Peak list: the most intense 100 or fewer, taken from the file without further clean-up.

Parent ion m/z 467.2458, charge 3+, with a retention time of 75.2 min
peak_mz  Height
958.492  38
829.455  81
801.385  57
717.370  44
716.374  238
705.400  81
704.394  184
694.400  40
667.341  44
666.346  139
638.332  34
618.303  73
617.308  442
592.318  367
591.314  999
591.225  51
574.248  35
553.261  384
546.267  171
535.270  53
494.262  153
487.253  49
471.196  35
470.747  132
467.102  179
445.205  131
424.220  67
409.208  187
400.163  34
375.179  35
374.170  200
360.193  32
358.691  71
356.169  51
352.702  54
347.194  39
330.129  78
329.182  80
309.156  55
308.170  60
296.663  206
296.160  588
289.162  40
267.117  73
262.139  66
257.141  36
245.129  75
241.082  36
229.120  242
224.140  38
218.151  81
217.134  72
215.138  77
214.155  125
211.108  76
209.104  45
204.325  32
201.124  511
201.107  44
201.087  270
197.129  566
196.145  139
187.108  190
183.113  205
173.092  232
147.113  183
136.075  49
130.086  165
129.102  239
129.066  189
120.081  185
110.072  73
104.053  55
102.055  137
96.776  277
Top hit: QIAEEIVAHFDK - 0.99
Calculated monoisotopic mass: 1398.7143 Da
Explained intensity: 38%
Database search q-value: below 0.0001
From protein: Arginine--tRNA ligase (argS, P46906)
Residues: 64-75
Residues whose order the peaks leave open: Q1-E4
Annotated peaks: 296.160 b3-NH3 | 617.308 y5 | 553.261 b5-H2O | 129.102 y1-H2O | 716.374 y6 | 409.208 y3 | 120.081 F immonium | 147.113 y1 | 546.267 y4 | 130.086 y1-NH3 | 666.346 b6-H2O | 102.055 E immonium | 470.747 y8-H2O^2+ | 214.155 a2 | 829.455 y7 | 330.129 internal-AEE | 110.072 H immonium | 618.303 b11-H2O^2+ | 358.691 y6^2+ | 424.220 b4-H2O | 262.139 y2 | 308.170 internal-VAH | 309.156 y5^2+ | 535.270 y9-H2O^2+ | 487.253 b9-H2O^2+ | 958.492 y8 | 224.140 b2-H2O | 471.196 internal-AHFD | 400.163 internal-HFD
Likely also present: EVLPFEAK (2+, m/z 466.76): 218.151 y2 | 229.120 b2 | 347.194 y3 | 494.262 y4 | 591.314 y5 | 704.394 y6

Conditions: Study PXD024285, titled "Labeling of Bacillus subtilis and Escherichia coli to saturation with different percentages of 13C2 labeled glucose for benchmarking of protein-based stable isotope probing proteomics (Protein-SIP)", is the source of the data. Species listed for the study: Escherichia coli and Bacillus subtilis subsp. subtilis 6051-HGW. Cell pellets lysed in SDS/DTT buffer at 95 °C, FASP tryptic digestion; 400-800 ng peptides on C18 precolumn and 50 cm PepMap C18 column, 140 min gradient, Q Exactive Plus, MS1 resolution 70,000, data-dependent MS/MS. Experimental condition: strain: ATCC 6051; material: cells; medium: Bacillus minimal medium with glucose; treatment: glucose-2-13C labeling; dose: 0% 13C2 glucose (natural abundance). Cleavage enzyme: trypsin. Fragmentation was carried out by HCD, with Q Exactive Plus as the instrument.